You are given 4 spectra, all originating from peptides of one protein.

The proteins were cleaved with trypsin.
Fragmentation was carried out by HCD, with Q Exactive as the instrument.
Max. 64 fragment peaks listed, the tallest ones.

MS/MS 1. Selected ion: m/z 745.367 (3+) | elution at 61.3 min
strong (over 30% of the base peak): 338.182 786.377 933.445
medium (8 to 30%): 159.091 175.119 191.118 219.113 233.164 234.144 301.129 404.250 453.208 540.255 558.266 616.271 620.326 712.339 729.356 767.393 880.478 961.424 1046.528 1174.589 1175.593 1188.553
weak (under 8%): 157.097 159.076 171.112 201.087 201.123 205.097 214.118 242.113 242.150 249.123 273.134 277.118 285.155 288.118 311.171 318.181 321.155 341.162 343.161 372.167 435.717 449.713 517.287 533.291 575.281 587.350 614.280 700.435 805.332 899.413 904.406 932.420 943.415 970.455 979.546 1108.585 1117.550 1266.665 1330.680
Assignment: AFEGGIDDVGVGALFGLYDYR
Confidence: very high
Peak labels:
- y1, 175.119
- y2, 338.182
- y3, 453.208
- y4, 616.271
- y5, 729.356
- y6, 786.377
- y7, 933.445
- y8, 1046.528
- y10, 1174.589
- y12, 1330.680
- b2, 219.113
- b6, 575.281
- b8, 805.332
- b9, 904.406
- b10, 961.424
- b13, 1188.553
- y2-17, 321.155
- b10-18, 943.415
- a2, 191.118
- internal VG, 157.097
- internal GI, 171.112
- internal FG, 205.097
- internal GVG, 214.118
- internal GAL, 242.150
- internal FE-28, 249.123
- internal FE, 277.118
- internal GVGA, 285.155
- internal LFG, 318.181
- internal GGID, 343.161
- y10 isotope, 1175.593
Likely also present: HYASVPGWASAEVIFSEGLSK, 3+, precursor 745.71. Ions: y2 234.144, b2 301.129, b3 372.167, y4 404.250, y5 533.291, b5 558.266, y6 620.326, b7 712.339, y7 767.393, y8 880.478, y9 979.546, y10 1108.585

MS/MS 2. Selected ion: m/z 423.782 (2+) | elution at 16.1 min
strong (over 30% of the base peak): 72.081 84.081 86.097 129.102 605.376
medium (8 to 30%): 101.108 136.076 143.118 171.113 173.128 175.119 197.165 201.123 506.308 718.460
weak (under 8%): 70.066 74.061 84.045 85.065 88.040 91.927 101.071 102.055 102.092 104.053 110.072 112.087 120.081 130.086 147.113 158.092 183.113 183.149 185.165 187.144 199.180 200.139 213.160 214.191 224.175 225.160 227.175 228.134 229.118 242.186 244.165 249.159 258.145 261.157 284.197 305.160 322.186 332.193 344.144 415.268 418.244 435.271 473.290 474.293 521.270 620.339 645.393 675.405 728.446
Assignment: KIVAIFR
Confidence: very high
Peak labels:
- y1, 175.119
- y2, 322.186
- y3, 435.271
- y4, 506.308
- y5, 605.376
- y6, 718.460
- b2, 242.186
- y1-17, 158.092
- y2-17, 305.160
- y3-17, 418.244
- b2-18, 224.175
- b2-17, 225.160
- a1, 101.108
- a2, 214.191
- precursor-17^2+, 415.268
- internal IVA, 284.197
- imm. V, 72.081
- imm. K-17, 84.081
- imm. L/I, 86.097
- imm. R-17, 112.087
- imm. F, 120.081

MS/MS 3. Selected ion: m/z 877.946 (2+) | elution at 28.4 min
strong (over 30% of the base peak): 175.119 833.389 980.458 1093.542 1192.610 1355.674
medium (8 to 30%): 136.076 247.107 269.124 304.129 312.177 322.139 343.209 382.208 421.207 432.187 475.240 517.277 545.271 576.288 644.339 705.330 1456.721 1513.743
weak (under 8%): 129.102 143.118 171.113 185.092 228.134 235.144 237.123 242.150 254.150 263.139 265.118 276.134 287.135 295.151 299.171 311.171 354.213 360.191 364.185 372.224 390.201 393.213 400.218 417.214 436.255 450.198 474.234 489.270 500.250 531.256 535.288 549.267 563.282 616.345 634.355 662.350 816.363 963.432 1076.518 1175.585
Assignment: AGIGTYVIFQETYHR
Confidence: very high
Peak labels:
- y1, 175.119
- y2, 312.177
- y3, 475.240
- y4, 576.288
- y5, 705.330
- y6, 833.389
- y7, 980.458
- y8, 1093.542
- y9, 1192.610
- y10, 1355.674
- y11, 1456.721
- y12, 1513.743
- b3, 242.150
- b4, 299.171
- b5, 400.218
- b6, 563.282
- b7, 662.350
- y2-17, 295.151
- y6-17, 816.363
- y7-17, 963.432
- y8-17, 1076.518
- y9-17, 1175.585
- b5-18, 382.208
- b6-18, 545.271
- b7-18, 644.339
- a5, 372.224
- a6, 535.288
- a7, 634.355
- internal GI-28, 143.118
- internal GI, 171.113
- internal GIG, 228.134
- internal YV-28, 235.144
- internal TY-28, 237.123
- internal TY-18, 247.107
- internal YV, 263.139
- internal TY, 265.118
- internal FQ, 276.134
- internal GTY-18, 304.129
- internal GTY, 322.139
- internal TYV, 364.185
- internal GTYV, 421.207
- imm. Y, 136.076

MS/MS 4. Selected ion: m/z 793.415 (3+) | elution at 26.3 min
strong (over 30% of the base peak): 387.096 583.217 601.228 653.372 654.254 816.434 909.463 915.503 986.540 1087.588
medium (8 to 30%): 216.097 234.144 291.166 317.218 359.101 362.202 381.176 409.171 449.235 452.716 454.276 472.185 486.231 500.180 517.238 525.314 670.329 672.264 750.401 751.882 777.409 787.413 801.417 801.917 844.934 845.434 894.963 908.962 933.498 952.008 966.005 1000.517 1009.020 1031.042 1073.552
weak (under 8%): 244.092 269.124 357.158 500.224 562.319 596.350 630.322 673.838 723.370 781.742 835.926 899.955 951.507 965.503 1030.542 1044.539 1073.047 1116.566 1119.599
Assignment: ERAEFRDELLSVGVSQISAGSK
Confidence: very high
Peak labels:
- y2, 234.144
- y3, 291.166
- y4, 362.202
- y5, 449.235
- y6, 562.319
- y8, 777.409
- y10, 933.498
- y12, 1119.599
- y21^3+, 750.401
- b4, 486.231
- b7^2+, 452.716
- b8^2+, 517.238
- b10^2+, 630.322
- b11^2+, 673.838
- b12^2+, 723.370
- b13^2+, 751.882
- b14^2+, 801.417
- b15^2+, 844.934
- b16^2+, 908.962
- b17^2+, 965.503
- b18^2+, 1009.020
- b19^2+, 1044.539
- b20^2+, 1073.047
- b21^2+, 1116.566
- b2-17, 269.124
- b15-18^2+, 835.926
- b16-18^2+, 899.955
- precursor-18^3+, 787.413
- internal SAG, 216.097
- b14^2+ isotope, 801.917
- b15^2+ isotope, 845.434
- b16^2+ isotope, 909.463
- b17^2+ isotope, 966.005
- b20^2+ isotope, 1073.552

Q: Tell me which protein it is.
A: Biotin and thiamin synthesis associated (Cthe_0654, A3DD60, Acetivibrio thermocellus).

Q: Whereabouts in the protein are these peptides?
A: AGIGTYVIFQETYHR (180-194), AFEGGIDDVGVGALFGLYDYR (219-239), KIVAIFR (290-296), ERAEFRDELLSVGVSQISAGSK (310-331).

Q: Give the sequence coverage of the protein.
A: In residues: 65 of 458, or 14%.